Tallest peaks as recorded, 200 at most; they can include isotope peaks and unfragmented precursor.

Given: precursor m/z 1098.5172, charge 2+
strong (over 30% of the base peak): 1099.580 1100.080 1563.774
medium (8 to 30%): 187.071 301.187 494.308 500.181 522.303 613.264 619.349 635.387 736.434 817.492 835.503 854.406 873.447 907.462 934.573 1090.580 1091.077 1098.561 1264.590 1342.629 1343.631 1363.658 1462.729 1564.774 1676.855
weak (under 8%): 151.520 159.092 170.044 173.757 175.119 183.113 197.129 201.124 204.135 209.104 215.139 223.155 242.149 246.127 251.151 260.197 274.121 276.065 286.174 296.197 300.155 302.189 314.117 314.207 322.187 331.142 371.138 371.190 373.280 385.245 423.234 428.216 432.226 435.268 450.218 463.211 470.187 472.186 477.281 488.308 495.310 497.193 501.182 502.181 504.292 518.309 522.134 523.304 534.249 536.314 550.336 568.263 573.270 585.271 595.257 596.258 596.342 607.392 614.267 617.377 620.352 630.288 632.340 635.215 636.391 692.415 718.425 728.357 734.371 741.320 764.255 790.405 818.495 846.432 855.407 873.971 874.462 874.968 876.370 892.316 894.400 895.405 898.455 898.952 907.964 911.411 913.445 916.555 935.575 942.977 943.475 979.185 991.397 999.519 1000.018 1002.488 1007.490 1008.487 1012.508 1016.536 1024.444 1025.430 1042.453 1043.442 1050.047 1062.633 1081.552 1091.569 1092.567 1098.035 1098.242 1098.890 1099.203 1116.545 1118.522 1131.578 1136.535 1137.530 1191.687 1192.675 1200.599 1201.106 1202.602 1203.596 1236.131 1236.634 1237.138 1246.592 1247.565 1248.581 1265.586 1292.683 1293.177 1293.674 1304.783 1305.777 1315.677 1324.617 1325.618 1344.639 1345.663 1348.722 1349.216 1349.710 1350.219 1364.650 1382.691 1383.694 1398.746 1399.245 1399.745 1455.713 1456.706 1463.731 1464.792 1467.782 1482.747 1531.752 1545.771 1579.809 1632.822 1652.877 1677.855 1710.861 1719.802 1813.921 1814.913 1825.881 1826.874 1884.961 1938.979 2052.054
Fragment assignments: y2 +GK = 204.14, y3 +P = 301.19, y4 +M = 432.23, y6 +SI = 632.34, y9 +PGS = 873.45, y10 +E = 1002.49, y13 +PEN = 1342.63, y14 +L = 1455.71, y14(2+) = 728.36, y17 +ELQ = 1825.88, y17(2+) = 913.45, b3 +C(pyrocam)GL = 314.12, b4 +G = 371.14, b5 +E = 500.18, b6 +L = 613.26, b7 +Q = 741.32, b8 +L = 854.41, y13-H2O = 1324.62, b6-H2O = 595.26, a5 = 472.19, a6 = 585.27, LGE internal = 300.16, ELQ internal = 371.19, GELQ internal = 428.22, PENE internal = 470.19, PGSSIM internal = 573.27, y3 13C = 302.19, b5 13C = 501.18, b5 13C2 = 502.18, b6 13C = 614.27, b8 13C = 855.41, y13-H2O 13C = 1325.62, y13 13C = 1343.63, y13 13C2 = 1344.64, y14 13C = 1456.71, y17 13C = 1826.87
Best match: C(pyrocam)GLGELQLPENEPGSSIMPGK
Confidence: likely, 70%

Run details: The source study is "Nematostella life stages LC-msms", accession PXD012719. Source organism: Nematostella vectensis. The protease used was trypsin. The spectra come from Q Exactive, and fragmentation was by HCD.